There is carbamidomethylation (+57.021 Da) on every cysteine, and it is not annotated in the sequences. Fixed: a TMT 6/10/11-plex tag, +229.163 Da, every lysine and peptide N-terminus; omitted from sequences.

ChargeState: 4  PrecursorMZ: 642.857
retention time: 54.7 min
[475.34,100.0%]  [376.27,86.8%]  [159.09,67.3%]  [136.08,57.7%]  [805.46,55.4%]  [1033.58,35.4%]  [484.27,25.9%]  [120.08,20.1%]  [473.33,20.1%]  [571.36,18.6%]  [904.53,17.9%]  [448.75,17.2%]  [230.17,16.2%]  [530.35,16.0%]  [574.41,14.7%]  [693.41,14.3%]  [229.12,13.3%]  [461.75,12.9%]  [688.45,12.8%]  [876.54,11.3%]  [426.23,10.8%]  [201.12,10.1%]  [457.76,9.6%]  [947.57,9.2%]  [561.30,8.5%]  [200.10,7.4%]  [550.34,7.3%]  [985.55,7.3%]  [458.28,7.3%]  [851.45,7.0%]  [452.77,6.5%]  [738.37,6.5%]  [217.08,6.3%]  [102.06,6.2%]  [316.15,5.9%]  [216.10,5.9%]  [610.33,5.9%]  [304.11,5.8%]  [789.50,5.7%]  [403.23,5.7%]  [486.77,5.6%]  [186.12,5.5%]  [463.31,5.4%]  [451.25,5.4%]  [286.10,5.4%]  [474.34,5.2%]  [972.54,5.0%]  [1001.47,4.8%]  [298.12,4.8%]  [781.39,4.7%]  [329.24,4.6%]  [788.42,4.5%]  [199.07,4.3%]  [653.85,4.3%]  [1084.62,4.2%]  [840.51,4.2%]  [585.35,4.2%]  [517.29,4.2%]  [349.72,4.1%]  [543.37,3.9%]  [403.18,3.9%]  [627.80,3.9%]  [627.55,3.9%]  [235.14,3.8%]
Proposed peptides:
#1 VELAYVEWSSEVASTNVVK, probability 99%
PTMs: only the fixed ones | Chemical formula: C111[13C]8H188N24[15N]2O36 | Monoisotopic mass: 2567.3889 Da | Bond coverage: 13 of 18 | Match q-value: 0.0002 | Species: Oceanidesulfovibrio marinus
Labelled peaks: {"y2": 475.34, "y1": 376.27, "W immonium": 159.09, "Y immonium": 136.08, "b5": 805.46, "b7": 1033.58, "b3": 571.36, "b6": 904.53, "whole tag": 230.17, "y3": 574.41, "internal-VE": 229.12, "y4": 688.45, "y6": 876.54, "internal-VE-CO": 201.12, "y7": 947.57, "b2": 458.28, "internal-SE": 217.08, "E immonium": 102.06, "internal-SEV": 316.15, "internal-TN": 216.10, "internal-SSE": 304.11, "y5": 789.50, "internal-SSE-H2O": 286.10, "b1": 329.24, "internal-SE-H2O": 199.07, "a3": 543.37, "internal-SSEV": 403.18}

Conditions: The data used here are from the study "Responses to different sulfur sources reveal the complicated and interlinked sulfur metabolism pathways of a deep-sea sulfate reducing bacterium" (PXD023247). Species: Oceanidesulfovibrio marinus. Proteins were subjected to digestion with trypsin. Recorded with HCD fragmentation (instrument: Q Exactive Plus).